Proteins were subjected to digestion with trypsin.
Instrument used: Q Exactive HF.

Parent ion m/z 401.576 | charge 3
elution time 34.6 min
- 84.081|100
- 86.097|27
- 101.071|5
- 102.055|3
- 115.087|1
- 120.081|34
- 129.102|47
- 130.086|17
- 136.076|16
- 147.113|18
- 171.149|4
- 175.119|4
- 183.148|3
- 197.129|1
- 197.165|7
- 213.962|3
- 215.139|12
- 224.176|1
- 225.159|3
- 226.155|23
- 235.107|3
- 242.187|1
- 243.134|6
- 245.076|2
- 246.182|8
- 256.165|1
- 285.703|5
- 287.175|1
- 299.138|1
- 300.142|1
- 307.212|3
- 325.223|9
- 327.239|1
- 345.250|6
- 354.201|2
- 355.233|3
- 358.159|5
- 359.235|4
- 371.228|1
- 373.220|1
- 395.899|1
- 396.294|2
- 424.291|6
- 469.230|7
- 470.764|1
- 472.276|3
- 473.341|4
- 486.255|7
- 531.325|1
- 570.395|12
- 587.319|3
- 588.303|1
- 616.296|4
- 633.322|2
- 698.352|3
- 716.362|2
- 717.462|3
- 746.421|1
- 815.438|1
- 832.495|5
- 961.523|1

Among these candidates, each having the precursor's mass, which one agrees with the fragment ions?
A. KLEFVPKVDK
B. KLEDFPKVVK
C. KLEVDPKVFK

B fits best.

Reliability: 0.99
Peak labels:
- 84.081: K-NH3 immonium
- 129.102: y1-H2O
- 120.081: F immonium
- 86.097: L/I immonium
- 147.113: y1
- 130.086: y1-NH3
- 570.395: y5
- 325.223: internal-PKV
- 246.182: y2
- 469.230: b4-NH3
- 486.255: b4
- 424.291: internal-PKVV
- 345.250: y3
- 832.495: y7
- 285.703: y5++
- 358.159: internal-LED
- 359.235: y6++
- 616.296: b5-NH3
- 473.341: y4
- 717.462: y6
- 225.159: b2-NH3
- 102.055: E immonium
- 354.201: b3-NH3
- 633.322: b5
- 327.239: y3-H2O
- 961.523: y8
- 371.228: b3
- 373.220: internal-FPK
- 395.899: precursor-NH3+++
- 242.187: b2
- 470.764: b8-NH3++
- 224.176: b2-H2O